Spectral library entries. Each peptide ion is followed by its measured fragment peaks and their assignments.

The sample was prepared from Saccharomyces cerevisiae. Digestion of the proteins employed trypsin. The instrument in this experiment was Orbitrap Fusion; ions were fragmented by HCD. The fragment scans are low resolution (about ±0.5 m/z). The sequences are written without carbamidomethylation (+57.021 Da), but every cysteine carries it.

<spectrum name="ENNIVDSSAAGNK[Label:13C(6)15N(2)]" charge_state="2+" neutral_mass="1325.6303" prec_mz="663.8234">
<mz_array>137.0 150.9 155.1 185.0 199.1 200.1 201.1 210.0 226.0 227.0 228.0 229.0 244.1 244.9 246.1 251.1 297.1 310.1 312.1 323.1 324.1 326.2 327.2 340.1 341.1 342.2 345.0 353.2 355.0 358.1 359.1 362.0 379.1 391.2 397.2 405.0 408.1 409.1 414.5 416.1 419.2 425.2 426.2 427.1 429.0 436.1 437.2 439.8 443.1 444.1 453.1 454.0 457.2 465.1 467.3 468.3 469.3 471.2 472.2 482.3 483.4 484.2 490.1 504.2 512.8 513.6 518.3 524.4 540.2 551.4 555.1 565.5 571.2 596.3 607.5 624.0 636.4 642.3 643.3 646.4 647.4 648.3 655.0 656.1 721.2 754.0 757.3 758.4 759.4 783.3 839.6 856.4 857.4 858.3 867.2 941.1 967.5 969.4 970.4 1083.6</mz_array>
<intensity_array>183 61 103 106 77 140 78 574 219 101 124 74 278 103 102 82 71 82 72 135 92 217 101 346 259 108 85 74 70 386 193 698 66 86 208 62 224 154 91 73 116 355 231 70 69 77 76 81 141 83 176 85 77 77 65 126 62 171 71 67 107 83 85 93 231 87 82 71 61 73 92 101 70 84 128 84 151 210 95 213 85 74 89 62 74 66 509 282 97 86 75 999 650 138 67 89 143 124 115 95</intensity_array>
<label>"" "" "y_1" "" "" "" "" "" "b_2-H2O" "" "" "" "b_2" "" "" "" "" "" "" "" "" "y_3" "" "b_3-H2O" "" "" "" "" "" "b_3" "" "" "" "" "y_4" "" "" "" "" "" "" "" "" "" "" "" "" "" "a_4" "" "b_4-H2O" "" "" "" "" "y_5" "" "b_4" "b_4 isotope" "" "" "" "" "" "" "" "" "" "" "" "y_6" "" "" "" "" "" "" "y_7" "y_7 isotope" "" "" "" "precursor-H2O²⁺" "" "" "" "y_8" "y_8 isotope" "" "" "" "y_9" "y_9 isotope" "" "" "" "" "y_10" "" "y_11"</label>
</spectrum>
Est. probability: 0.99

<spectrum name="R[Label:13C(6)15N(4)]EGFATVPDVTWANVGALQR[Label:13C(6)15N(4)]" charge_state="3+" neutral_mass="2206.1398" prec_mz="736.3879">
<mz_array>120.1 130.1 136.0 141.0 147.1 157.0 159.0 169.1 173.0 185.1 187.1 199.1 213.1 215.9 227.1 228.1 229.1 230.1 258.0 260.1 267.0 272.0 282.2 284.2 285.1 312.1 313.2 325.1 326.1 327.4 328.2 353.1 395.2 413.2 426.2 451.1 471.3 487.2 497.3 554.3 555.3 571.4 577.9 583.3 592.3 593.0 617.8 644.1 645.0 653.4 654.3 655.3 662.5 663.3 672.3 673.3 676.5 698.8 719.5 724.5 727.4 728.3 729.3 730.3 743.4 744.4 766.3 767.4 768.4 770.4 771.3 772.4 803.4 813.4 814.5 838.4 839.4 841.4 842.4 843.4 846.5 849.4 926.5 934.5 935.5 957.5 983.4 984.5 1005.5 1006.4 1007.4 1024.5 1025.6 1082.5 1118.6 1125.6 1143.5 1144.7 1154.6 1165.6</mz_array>
<intensity_array>242 220 249 135 120 147 942 280 133 321 192 210 269 146 137 353 252 133 132 145 202 139 224 142 134 270 195 136 127 188 136 156 197 224 155 218 146 154 158 999 286 119 216 137 144 145 130 822 205 262 259 181 169 141 293 172 269 137 148 169 136 140 180 165 165 141 120 639 271 173 898 368 159 306 152 819 255 120 131 137 126 129 126 251 149 153 409 125 285 134 197 353 261 193 140 164 144 144 126 128</intensity_array>
<label>"imm. F" "" "" "" "" "" "imm. W" "" "" "y_1" "" "" "" "" "" "" "" "" "" "" "" "" "" "" "" "" "y_2" "a_3" "" "" "" "b_3" "" "" "y_3" "" "" "" "y_4" "y_5" "y_5 isotope" "" "" "" "b_11²⁺" "" "" "" "" "y_6" "" "" "" "" "b_6" "" "" "" "" "" "" "" "" "" "a_7" "" "" "y_7" "" "" "b_7" "b_7 isotope" "" "" "" "y_8" "y_8 isotope" "" "" "" "" "" "" "" "" "" "b_9" "b_9 isotope" "" "" "" "y_9" "y_9 isotope" "b_10" "" "y_10" "" "" "" ""</label>
</spectrum>
Est. probability: 0.99

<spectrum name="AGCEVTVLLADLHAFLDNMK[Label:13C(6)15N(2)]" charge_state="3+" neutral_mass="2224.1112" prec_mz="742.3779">
<mz_array>120.1 129.0 133.0 136.1 137.1 146.1 155.1 171.0 173.0 183.1 185.2 198.0 199.0 201.1 213.1 215.0 216.1 217.1 218.0 220.2 221.1 227.1 261.0 262.1 281.0 282.1 286.0 289.0 290.0 296.2 298.3 299.1 300.1 312.2 314.1 315.1 327.0 330.1 342.1 343.0 347.0 356.0 360.1 383.2 385.2 389.1 399.4 400.1 411.3 413.2 415.3 418.2 419.1 429.1 446.0 470.2 472.2 484.2 489.2 490.2 492.4 498.2 499.1 515.2 517.2 518.1 548.4 598.2 600.2 606.3 628.3 642.0 655.4 694.6 698.6 699.6 700.3 734.3 755.1 756.1 775.4 776.3 804.5 805.4 815.4 846.4 847.4 848.5 855.1 856.1 882.5 896.6 904.7 905.5 928.5 960.4 969.2 970.4 983.4 984.3</mz_array>
<intensity_array>150 109 514 140 112 111 208 105 225 100 159 143 237 396 224 921 315 119 165 199 406 111 162 155 162 224 131 553 484 116 124 215 276 112 299 117 299 99 102 124 190 160 131 147 105 146 100 260 154 160 116 266 127 119 126 101 216 109 217 159 251 137 135 179 150 126 158 111 117 118 152 248 114 133 494 265 119 114 884 214 165 152 391 264 145 363 200 108 999 656 110 97 478 332 136 105 437 105 435 207</intensity_array>
<label>"imm. F" "b_2" "" "" "" "" "y_1" "" "" "" "" "" "" "" "" "" "" "" "" "" "" "" "a_3" "" "" "" "y_2" "b_3" "" "" "" "" "" "" "" "" "" "" "" "" "" "" "" "" "" "" "" "y_3" "" "" "" "b_4" "" "" "" "" "" "" "" "" "" "" "" "y_4" "b_5" "" "" "" "b_6-H2O" "y_10²⁺" "y_5" "y_11²⁺" "" "" "y_12²⁺" "" "" "" "y_13²⁺" "" "y_6" "" "y_14²⁺" "" "" "y_7" "y_7 isotope" "" "y_15²⁺" "" "" "" "y_16²⁺" "" "" "" "y_17²⁺" "" "y_8" "y_8 isotope"</label>
</spectrum>
Est. probability: 0.99

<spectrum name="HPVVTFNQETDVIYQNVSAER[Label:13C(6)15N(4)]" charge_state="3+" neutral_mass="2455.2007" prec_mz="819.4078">
<mz_array>120.1 136.0 185.1 199.1 200.1 210.0 215.1 217.1 235.1 242.2 243.2 249.1 256.1 257.1 274.2 284.1 299.1 300.2 314.2 316.2 327.1 328.1 329.1 341.2 342.1 353.1 371.2 385.1 387.1 398.2 399.1 406.9 413.2 430.1 433.2 440.3 456.1 458.2 462.4 472.2 478.0 486.4 488.6 509.7 517.9 527.0 534.3 555.4 568.4 569.5 570.6 571.3 572.2 583.2 599.1 608.5 617.1 617.9 625.8 626.7 634.6 635.4 644.3 656.0 664.4 666.4 675.5 681.5 685.1 686.2 696.5 767.3 795.4 796.4 801.3 813.4 814.4 882.4 883.4 905.4 923.4 924.4 955.3 959.5 976.4 977.4 978.5 995.5 996.5 1053.4 1066.6 1067.5 1089.5 1090.5 1091.5 1138.5 1139.6 1140.6 1181.6 1196.6</mz_array>
<intensity_array>107 221 367 227 102 112 174 102 236 109 127 141 422 107 285 110 108 146 108 159 109 396 207 122 130 104 111 225 105 102 133 133 108 126 205 117 129 136 283 417 133 112 113 102 145 410 134 122 223 150 115 275 122 249 137 141 127 128 203 340 129 245 117 99 99 103 151 182 609 153 153 100 149 170 100 468 286 735 308 130 160 118 114 116 999 668 203 401 153 128 200 106 544 269 198 103 264 99 145 102</intensity_array>
<label>"imm. F" "imm. Y" "y_1" "" "" "" "" "b_2-H2O or b_4²⁺" "b_2" "" "" "" "" "" "" "" "" "" "y_2" "b_3-H2O" "" "" "" "b_6²⁺" "" "" "" "y_3" "" "" "" "" "" "" "b_4" "" "" "" "b_8²⁺" "y_4" "" "" "" "" "" "b_9²⁺" "b_5" "" "" "" "" "y_5" "y_5 isotope" "" "" "" "" "" "" "" "" "" "" "" "" "" "" "" "y_6" "y_6 isotope" "" "y_13²⁺" "b_7" "y_7-NH3" "" "y_7" "y_7 isotope" "" "" "b_8-H2O" "b_8" "b_8 isotope" "" "y_8-NH3" "y_8" "y_8 isotope" "" "" "" "" "" "" "y_9" "y_9 isotope" "" "" "" "" "" ""</label>
</spectrum>
Est. probability: 0.99

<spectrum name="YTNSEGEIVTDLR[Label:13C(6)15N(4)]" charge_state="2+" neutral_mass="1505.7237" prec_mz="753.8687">
<mz_array>120.1 129.1 136.0 137.0 159.0 173.0 185.1 192.1 200.1 201.1 202.0 203.0 210.0 211.0 216.1 228.0 229.1 230.1 231.1 237.0 238.1 244.0 247.1 249.0 265.1 286.2 287.0 298.2 299.2 300.1 313.1 321.3 343.1 345.1 357.1 358.1 361.1 362.0 371.1 379.1 392.1 393.1 397.1 410.1 413.2 414.1 415.2 428.3 446.2 456.2 460.2 466.2 468.0 468.9 491.2 499.1 500.2 514.3 515.3 517.2 518.1 592.2 604.5 613.4 614.4 615.3 616.2 630.3 631.3 643.3 720.5 722.6 726.4 727.4 729.3 736.5 737.4 744.9 745.9 799.9 807.5 808.4 842.6 855.3 856.3 857.7 865.4 866.4 867.5 912.4 913.4 914.5 1041.5 1042.5 1043.5 1051.5 1052.5 1053.4 1128.6 1129.5</mz_array>
<intensity_array>167 117 827 202 186 111 308 289 180 185 249 98 448 113 117 113 252 128 103 615 152 193 189 113 322 133 120 999 121 100 118 193 172 187 896 205 152 222 123 117 139 130 111 113 186 106 118 161 143 250 125 166 300 198 98 122 100 354 116 125 130 147 101 627 276 147 176 202 243 114 107 108 379 259 133 154 101 108 171 108 162 164 140 167 101 160 545 327 110 887 616 168 381 298 156 798 583 236 236 195</intensity_array>
<label>"" "" "" "" "" "" "y_1" "" "" "" "" "" "" "" "" "" "" "" "" "a_2" "" "" "b_2-H2O" "" "b_2" "" "" "y_2" "" "" "" "" "" "" "" "" "b_3-H2O" "" "" "b_3" "" "" "" "" "y_3" "" "" "y_7²⁺" "" "" "" "b_4" "" "" "" "" "" "y_4" "y_4 isotope" "" "" "" "" "y_5" "y_5 isotope" "" "" "" "" "" "" "" "y_6" "" "" "" "" "precursor-H2O²⁺" "" "" "" "" "" "" "" "" "" "" "" "y_8" "y_8 isotope" "" "y_9" "y_9 isotope" "" "" "" "" "y_10" "y_10 isotope"</label>
</spectrum>
Est. probability: 0.99